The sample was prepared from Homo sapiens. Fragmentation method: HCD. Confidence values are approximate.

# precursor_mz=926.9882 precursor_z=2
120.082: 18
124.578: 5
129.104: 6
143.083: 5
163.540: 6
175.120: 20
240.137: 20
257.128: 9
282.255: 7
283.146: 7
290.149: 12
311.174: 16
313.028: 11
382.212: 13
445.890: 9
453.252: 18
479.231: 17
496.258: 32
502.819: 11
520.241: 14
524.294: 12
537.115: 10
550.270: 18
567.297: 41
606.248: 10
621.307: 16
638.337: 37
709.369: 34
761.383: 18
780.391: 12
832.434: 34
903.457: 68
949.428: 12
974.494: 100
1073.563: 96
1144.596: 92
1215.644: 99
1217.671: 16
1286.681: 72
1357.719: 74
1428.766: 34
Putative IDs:
1. AANPAAAAAAVAAAAAVTEDR | 99%
Elemental formula: C77H129N25O28 | Calculated mass: 1851.9439 Da | Mass error: +9.7 ppm | Matched intensity: 88% | Bond coverage: 15 of 20 | Source protein: Ubiquitin carboxyl-terminal hydrolase 11 (USP11, P51784) | Position in protein: 48-68 | Taxon: Homo sapiens | Order not shown by the fragments: P4-A5, A15-V17, T18-E19
Peak assignments:
  175.120 y1
  290.149 y2
  520.241 y4
  761.383 y7
  832.434 y8
  903.457 y9
  974.494 y10
  1073.563 y11
  1144.596 y12
  1215.644 y13
  1286.681 y14
  1357.719 y15
  1428.766 y16
  143.083 b2
  257.128 b3
  496.258 b6
  567.297 b7
  638.337 b8
  709.369 b9
  780.391 b10
  479.231 b6-NH3
  550.270 b7-NH3
  621.307 b8-NH3
  240.137 int PAA
  311.174 int PAAA
  382.212 int PAAAA
  453.252 int PAAAAA